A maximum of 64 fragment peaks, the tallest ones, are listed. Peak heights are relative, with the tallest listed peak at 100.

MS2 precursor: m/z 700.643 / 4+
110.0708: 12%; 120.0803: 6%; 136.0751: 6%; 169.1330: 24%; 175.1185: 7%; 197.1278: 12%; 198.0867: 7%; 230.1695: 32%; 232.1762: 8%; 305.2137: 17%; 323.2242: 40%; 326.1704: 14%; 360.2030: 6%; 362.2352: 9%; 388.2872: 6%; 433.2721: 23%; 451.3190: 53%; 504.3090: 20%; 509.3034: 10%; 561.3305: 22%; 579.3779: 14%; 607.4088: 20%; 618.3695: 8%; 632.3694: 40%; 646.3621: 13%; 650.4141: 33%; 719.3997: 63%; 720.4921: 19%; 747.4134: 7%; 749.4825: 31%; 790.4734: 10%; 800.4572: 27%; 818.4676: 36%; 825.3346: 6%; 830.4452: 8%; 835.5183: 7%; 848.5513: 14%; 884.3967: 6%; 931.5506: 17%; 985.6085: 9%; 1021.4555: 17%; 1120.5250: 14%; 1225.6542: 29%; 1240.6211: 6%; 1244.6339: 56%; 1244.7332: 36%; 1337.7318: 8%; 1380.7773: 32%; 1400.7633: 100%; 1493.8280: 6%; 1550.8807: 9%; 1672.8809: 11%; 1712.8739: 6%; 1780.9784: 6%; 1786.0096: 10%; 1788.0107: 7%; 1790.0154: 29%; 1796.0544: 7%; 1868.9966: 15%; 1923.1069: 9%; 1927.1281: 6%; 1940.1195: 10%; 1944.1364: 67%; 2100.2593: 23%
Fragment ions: y1 +K[TMTpro] = 451.3190 | y2 +Q = 579.3779 | y3 +A = 650.4141 | y4 +V = 749.4825 | y5 +V = 848.5513 | y6 +H = 985.6085 | y12 = 1672.8809 | y14 +PV = 1868.9966 | b1 +[TMTpro]-Q = 433.2721 | b2 +A = 504.3090 | b3 +G = 561.3305 | b4 +A = 632.3694 | b5 +S = 719.3997 | b6 +V = 818.4676 | b7 +L = 931.5506 | b6-H2O = 800.4572 | a6 = 790.4734 | internal-PVE = 326.1704 | imm(H) = 110.0708 | intact tag = 305.2137
Peptide candidates:
#1 [TMTpro]-QAGASVLPVETEAQEHVVAQK[TMTpro] | almost certain, 99%
Calculated monoisotopic mass: 2798.5424 Da | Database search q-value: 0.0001 | Source protein: Band 4.1-like protein 2 (Epb41l2, O70318) | Location: 785-805 | Organism: Mus musculus | Order not shown by the fragments: P8-V9, E10-E15

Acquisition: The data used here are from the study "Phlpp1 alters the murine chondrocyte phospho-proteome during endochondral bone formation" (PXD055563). The sample derives from Mus musculus. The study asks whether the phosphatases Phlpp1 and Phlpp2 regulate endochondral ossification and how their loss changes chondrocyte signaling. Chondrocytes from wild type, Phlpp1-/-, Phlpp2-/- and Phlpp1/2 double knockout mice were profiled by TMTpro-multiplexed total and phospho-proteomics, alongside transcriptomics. Conditions of this sample: material: chondrocytes; extract: total protein (unenriched); fraction: 10. Proteins were subjected to digestion with trypsin. Tandem mass spectra were obtained on Orbitrap Fusion Lumos.